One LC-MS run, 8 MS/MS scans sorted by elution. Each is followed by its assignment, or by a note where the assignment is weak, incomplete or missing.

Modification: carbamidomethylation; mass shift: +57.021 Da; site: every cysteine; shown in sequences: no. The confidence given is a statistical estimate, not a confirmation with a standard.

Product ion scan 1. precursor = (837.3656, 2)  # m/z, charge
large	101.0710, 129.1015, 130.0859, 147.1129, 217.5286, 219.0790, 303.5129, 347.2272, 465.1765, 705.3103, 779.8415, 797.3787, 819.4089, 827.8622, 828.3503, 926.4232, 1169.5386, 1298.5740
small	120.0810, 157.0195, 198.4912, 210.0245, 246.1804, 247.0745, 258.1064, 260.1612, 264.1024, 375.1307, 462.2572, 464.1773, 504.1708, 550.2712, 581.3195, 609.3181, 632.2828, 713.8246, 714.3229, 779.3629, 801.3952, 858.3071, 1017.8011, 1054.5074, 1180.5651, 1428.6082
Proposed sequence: DMQEDKEGMFDTVK via the M+1 peak
Est. probability: 0.99
Mods: none; Theoretical neutral mass: 1671.7120 Da; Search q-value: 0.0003
Peak annotations:
- y1, 147.1129
- y2, 246.1804
- y3, 347.2272
- y4, 462.2572
- y5, 609.3181
- y7, 797.3787
- y8, 926.4232
- y9, 1054.5074
- y10, 1169.5386
- y11, 1298.5740
- y12++, 713.8246
- b2, 247.0745
- b3, 375.1307
- b4, 504.1708
- y1-H2O, 129.1015
- y1-NH3, 130.0859
- y7-H2O, 779.3629
- y12-NH3++, 705.3103
- b7-H2O, 858.3071
- a2, 219.0790
- p-H2O++, 827.8622
- p-NH3++, 828.3503
- int QE, 258.1064
- int EGMF, 465.1765
- imm(Q), 101.0710
- imm(F), 120.0810
- y12++ 13C, 714.3229

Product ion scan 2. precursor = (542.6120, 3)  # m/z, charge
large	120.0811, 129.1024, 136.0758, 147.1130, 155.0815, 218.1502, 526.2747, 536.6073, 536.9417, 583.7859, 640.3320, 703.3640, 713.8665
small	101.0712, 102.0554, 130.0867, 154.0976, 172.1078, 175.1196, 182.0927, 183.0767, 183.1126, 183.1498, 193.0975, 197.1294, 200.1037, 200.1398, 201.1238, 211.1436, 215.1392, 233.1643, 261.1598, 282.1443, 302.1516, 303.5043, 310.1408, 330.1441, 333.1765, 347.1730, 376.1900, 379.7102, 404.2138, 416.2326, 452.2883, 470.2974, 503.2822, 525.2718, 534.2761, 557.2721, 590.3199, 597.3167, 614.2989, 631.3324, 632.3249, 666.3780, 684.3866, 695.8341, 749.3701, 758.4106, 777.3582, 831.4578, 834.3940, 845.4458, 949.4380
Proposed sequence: QAFLDSFKAE[+14.0157]AADAK
Est. probability: 0.55
Competing matches: QAFLDSFK[+14.0157]AEAADAK (0.25); something unlisted (0.20)
The site of the modification is ambiguous.
Peak annotations, assuming the first:
- y1, 147.1130
- y2, 218.1502
- y3, 333.1765
- y4, 404.2138
- y10++, 526.2747
- y11++, 583.7859
- y12++, 640.3320
- y13++, 713.8665
- b2, 200.1037
- b3, 347.1730
- y1-H2O, 129.1024
- y1-NH3, 130.0867
- y2-H2O, 200.1398
- y2-NH3, 201.1238
- y12-H2O++, 631.3324
- b2-H2O, 182.0927
- b2-NH3, 183.0767
- b3-NH3, 330.1441
- b5-H2O, 557.2721
- b13-H2O++, 695.8341
- a1, 101.0712
- a2, 172.1078
- p-H2O+++, 536.6073
- p-NH3+++, 536.9417
- int FL-CO, 233.1643
- int FL, 261.1598
- int FLD, 376.1900
- imm(F), 120.0811

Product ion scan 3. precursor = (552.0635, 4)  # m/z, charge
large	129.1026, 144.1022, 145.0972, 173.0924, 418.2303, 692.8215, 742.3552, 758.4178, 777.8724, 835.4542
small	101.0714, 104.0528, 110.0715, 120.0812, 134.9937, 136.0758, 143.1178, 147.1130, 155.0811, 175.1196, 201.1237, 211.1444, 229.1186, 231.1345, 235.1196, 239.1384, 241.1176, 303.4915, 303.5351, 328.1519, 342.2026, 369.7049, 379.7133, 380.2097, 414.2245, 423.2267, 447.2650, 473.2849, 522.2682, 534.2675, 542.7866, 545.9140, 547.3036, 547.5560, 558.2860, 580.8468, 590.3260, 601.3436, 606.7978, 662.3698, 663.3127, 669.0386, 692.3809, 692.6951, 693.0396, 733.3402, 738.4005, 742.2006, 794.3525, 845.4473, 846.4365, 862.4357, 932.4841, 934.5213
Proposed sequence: KAGVDKSEIDLLVPHQANIR via the M+2 peak
Est. probability: 0.90
Mods: none; Theoretical neutral mass: 2202.2121 Da; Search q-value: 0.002
Peak annotations:
- y1, 175.1196
- y4, 473.2849
- y5, 601.3436
- y6, 738.4005
- y6++, 369.7049
- y7, 835.4542
- y7++, 418.2303
- y8, 934.5213
- y10++, 580.8468
- y19+++, 692.3809
- b10++, 522.2682
- p-NH3++++, 547.3036
- imm(Q), 101.0714
- imm(H), 110.0715
- p-NH3++++ 13C, 547.5560

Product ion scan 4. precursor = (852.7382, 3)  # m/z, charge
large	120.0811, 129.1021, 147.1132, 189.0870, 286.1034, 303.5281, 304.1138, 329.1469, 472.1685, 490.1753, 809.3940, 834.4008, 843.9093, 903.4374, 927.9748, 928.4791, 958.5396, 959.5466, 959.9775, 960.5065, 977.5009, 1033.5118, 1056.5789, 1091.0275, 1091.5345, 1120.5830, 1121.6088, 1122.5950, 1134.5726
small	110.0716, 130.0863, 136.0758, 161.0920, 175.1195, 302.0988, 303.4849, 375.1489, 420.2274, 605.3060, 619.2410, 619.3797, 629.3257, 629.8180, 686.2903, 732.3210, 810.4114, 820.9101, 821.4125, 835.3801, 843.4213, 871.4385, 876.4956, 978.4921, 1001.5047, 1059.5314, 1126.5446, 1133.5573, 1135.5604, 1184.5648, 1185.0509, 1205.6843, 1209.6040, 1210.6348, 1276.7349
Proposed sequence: TSDADFLTSCSLHPM[+15.9949]PTGSVFIR via the M+1 peak
Est. probability: 0.95
Mods: oxidation on M15; Theoretical neutral mass: 2554.1832 Da; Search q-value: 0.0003
Peak annotations:
- y1, 175.1195
- y8, 876.4956
- y10, 1120.5830
- y11++, 629.3257
- y14++, 809.3940
- y16++, 903.4374
- y17++, 959.9775
- y18++, 1033.5118
- y19++, 1091.0275
- y20++, 1126.5446
- b2, 189.0870
- b3, 304.1138
- b4, 375.1489
- b5, 490.1753
- y10-CH4SO, 1056.5789
- y15-H2O++, 843.9093
- y16-CH4SO++, 871.4385
- y17-CH4SO++, 927.9748
- b3-H2O, 286.1034
- b5-H2O, 472.1685
- b6-H2O, 619.2410
- b7-H2O, 732.3210
- a2, 161.0920
- int DAD, 302.0988
- imm(H), 110.0716
- imm(F), 120.0811
- y17-CH4SO++ 13C, 928.4791
- y19++ 13C, 1091.5345

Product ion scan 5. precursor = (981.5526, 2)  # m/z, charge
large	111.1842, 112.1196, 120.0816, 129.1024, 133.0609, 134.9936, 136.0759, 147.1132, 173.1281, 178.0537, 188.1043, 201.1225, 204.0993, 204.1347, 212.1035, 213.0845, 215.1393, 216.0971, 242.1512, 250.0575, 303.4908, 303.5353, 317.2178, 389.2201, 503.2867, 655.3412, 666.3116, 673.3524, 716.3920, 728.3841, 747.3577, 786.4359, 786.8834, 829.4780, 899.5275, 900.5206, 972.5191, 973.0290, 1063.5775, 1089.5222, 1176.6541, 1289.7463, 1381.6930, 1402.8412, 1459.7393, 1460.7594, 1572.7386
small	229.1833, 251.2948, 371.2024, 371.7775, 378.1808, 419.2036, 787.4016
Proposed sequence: not identified

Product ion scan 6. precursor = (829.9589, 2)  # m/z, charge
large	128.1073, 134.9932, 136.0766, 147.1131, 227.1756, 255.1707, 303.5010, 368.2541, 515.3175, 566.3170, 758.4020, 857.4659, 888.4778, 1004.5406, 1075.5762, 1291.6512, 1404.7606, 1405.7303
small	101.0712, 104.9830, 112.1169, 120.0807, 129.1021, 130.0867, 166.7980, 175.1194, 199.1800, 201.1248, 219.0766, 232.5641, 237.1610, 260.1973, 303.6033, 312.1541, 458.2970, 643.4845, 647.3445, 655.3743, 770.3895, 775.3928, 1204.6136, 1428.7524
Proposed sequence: [+42.0106]-LVISEAFVNEGPTLK
Est. probability: 0.85
Competing matches: something unlisted (0.15)
Mods: acetylation on the N-terminus; Theoretical neutral mass: 1657.8927 Da; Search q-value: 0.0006
Peak annotations:
- y1, 147.1131
- y2, 260.1973
- y4, 458.2970
- y5, 515.3175
- y7, 758.4020
- y8, 857.4659
- y9, 1004.5406
- y10, 1075.5762
- y11, 1204.6136
- y12, 1291.6512
- b2, 255.1707
- b3, 368.2541
- b6, 655.3743
- y1-H2O, 129.1021
- y1-NH3, 130.0867
- b2-H2O, 237.1610
- b5-H2O, 566.3170
- a1, 128.1073
- a2, 227.1756
- int IS, 201.1248
- imm(F), 120.0807

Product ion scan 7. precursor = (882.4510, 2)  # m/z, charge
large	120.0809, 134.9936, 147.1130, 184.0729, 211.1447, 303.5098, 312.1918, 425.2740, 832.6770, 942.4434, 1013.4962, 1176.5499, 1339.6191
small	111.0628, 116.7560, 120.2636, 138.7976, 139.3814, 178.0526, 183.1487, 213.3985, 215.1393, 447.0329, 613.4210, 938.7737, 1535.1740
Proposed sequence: TPLLYYATESW[+31.9898]FIK
Est. probability: 0.35
Competing matches: something unlisted (0.65)
Peak annotations:
- y1, 147.1130
- y7, 942.4434
- y8, 1013.4962
- y9, 1176.5499
- y10, 1339.6191
- b3, 312.1918
- b4, 425.2740
- imm(F), 120.0809

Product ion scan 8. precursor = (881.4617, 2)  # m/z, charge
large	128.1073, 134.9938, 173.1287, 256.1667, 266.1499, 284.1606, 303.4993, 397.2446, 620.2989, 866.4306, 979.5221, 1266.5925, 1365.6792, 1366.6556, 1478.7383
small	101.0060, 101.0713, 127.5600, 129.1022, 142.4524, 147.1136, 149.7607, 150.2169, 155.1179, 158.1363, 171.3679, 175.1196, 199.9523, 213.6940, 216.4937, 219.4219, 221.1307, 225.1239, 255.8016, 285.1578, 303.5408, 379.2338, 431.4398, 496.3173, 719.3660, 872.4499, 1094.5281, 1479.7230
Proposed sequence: [+42.0106]-IQLVGDDLFVTNTER
Est. probability: 0.85
Competing matches: something unlisted (0.15)
Mods: acetylation on the N-terminus; Theoretical neutral mass: 1760.8945 Da; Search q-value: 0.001
Peak annotations:
- y1, 175.1196
- y5, 620.2989
- y6, 719.3660
- y7, 866.4306
- y8, 979.5221
- y9, 1094.5281
- y11, 1266.5925
- y12, 1365.6792
- y13, 1478.7383
- b2, 284.1606
- b3, 397.2446
- b4, 496.3173
- b2-H2O, 266.1499
- b3-H2O, 379.2338
- a1, 128.1073
- a2, 256.1667
- p-H2O++, 872.4499
- imm(Q), 101.0713

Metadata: Sample: Cohnella sp. Culture supernatants in LDS buffer, short NuPAGE run, in-gel trypsin digestion; nanoLC C18 110 min gradient on Q Exactive HF-X, positive DDA HCD; MaxQuant LFQ. Conditions of this sample: strain: 56 VKM B-36720; genome: JAZDQE000000000; material: culture supernatant (secretome); extract: in-gel tryptic digest. For digestion, trypsin was used. Fragmented using HCD.